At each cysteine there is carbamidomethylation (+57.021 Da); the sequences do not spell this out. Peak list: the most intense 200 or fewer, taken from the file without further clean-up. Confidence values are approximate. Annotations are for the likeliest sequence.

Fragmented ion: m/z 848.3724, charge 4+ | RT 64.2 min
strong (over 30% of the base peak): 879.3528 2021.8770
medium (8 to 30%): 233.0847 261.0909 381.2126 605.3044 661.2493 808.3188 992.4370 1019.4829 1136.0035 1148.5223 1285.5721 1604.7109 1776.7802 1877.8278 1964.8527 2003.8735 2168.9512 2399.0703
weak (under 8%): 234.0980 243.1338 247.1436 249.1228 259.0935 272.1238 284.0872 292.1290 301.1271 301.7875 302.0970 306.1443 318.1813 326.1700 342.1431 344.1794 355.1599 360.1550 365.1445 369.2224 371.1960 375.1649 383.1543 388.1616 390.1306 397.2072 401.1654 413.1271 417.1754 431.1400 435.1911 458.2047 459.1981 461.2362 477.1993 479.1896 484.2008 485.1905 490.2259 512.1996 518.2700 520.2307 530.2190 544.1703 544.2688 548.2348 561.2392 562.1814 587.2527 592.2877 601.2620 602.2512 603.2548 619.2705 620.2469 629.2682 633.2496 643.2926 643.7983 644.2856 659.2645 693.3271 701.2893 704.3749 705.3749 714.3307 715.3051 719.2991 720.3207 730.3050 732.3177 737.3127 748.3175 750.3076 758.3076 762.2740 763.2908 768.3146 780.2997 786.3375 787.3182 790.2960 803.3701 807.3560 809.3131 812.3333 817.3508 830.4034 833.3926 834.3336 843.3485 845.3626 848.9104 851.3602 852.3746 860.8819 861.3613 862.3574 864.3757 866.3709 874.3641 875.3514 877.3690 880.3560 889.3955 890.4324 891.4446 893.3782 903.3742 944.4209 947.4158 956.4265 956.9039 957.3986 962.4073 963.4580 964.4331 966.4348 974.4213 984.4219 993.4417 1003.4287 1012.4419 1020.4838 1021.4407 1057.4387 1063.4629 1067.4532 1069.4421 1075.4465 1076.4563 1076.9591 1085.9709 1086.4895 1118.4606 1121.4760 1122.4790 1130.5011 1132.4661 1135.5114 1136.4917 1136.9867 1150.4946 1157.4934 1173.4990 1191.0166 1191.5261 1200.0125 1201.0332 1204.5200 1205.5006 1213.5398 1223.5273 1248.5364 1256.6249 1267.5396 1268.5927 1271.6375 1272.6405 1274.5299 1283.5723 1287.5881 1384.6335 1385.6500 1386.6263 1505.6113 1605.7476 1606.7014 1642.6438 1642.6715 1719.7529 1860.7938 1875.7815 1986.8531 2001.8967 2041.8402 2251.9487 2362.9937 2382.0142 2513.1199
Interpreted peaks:
int. IE	243.13
int. VF	247.14
int. TF	249.12
int. EE	259.09
b2	261.09
int. GDV	272.12
int. EGD-H2O	284.09
int. FGS	292.13
int. HY	301.13
int. EGD	302.10
int. TFG	306.14
int. VFA	318.18
y6-NH3++	344.18
y3	381.21
int. SHY	388.16
b3	390.13
int. EGDV	401.17
int. EEGD	431.14
int. SHYA	459.20
int. FAIE	461.24
y4	518.27
b5-H2O	544.17
b5	562.18
y5	605.30
a6	633.25
y11++	643.29
b6	661.25
y6	704.37
y6 13C	705.37
b7-H2O	790.30
b7	808.32
a8	851.36
b8	879.35
b8 13C	880.36
y8	890.43
b9-H2O	974.42
b9	992.44
b9 13C	993.44
y9	1019.48
y9 13C	1020.48
y20-NH3++	1076.46
y20-NH3++ 13C	1076.96
b10	1121.48
b10 13C	1122.48
y10-H2O	1130.50
y21++	1135.51
y21++ 13C	1136.00
y10	1148.52
y22-H2O++	1191.02
y22-NH3++	1191.53
y22++	1200.01
b11-H2O	1204.52
y24-NH3++	1283.57
y11	1285.57
y12	1384.63
b28++	1505.61
y14	1604.71
y15	1719.75
y16	1776.78
y17-NH3	1860.79
y17	1877.83
y18	1964.85
y19-H2O	2003.87
y19	2021.88
y20	2168.95
y22-NH3	2382.01
y22	2399.07
First choice: MEEGDVFAIETFGSTGN(+0.98)GYVHEEGEVSHYAK 0.90
Modifications: deamidation on N17
Theoretical neutral mass: 3389.4670 Da
Mass error: -1.9 ppm
Matched intensity: 68%
Bond coverage: 24 of 30
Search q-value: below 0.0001
Protein match: Methionine aminopeptidase 2 (SMACR_05580, A0A8S8ZGL3)
Measured neutral mass: 3389.460 Da
Stretches of unproven order: M1-E2, G4-D5, G18-Y19, G24-E25, Y29-K31

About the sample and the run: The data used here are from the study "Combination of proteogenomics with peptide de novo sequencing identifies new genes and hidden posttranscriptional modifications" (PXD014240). Taxonomy: Sordaria macrospora. Conditions of this sample: strain: R19027 (wild type); genotype: wild type; genome: PRJNA391581; material: mycelium; time: 7 days; medium: BMM liquid medium; method: trypsin digestion, pH 8. Proteins were subjected to digestion with trypsin.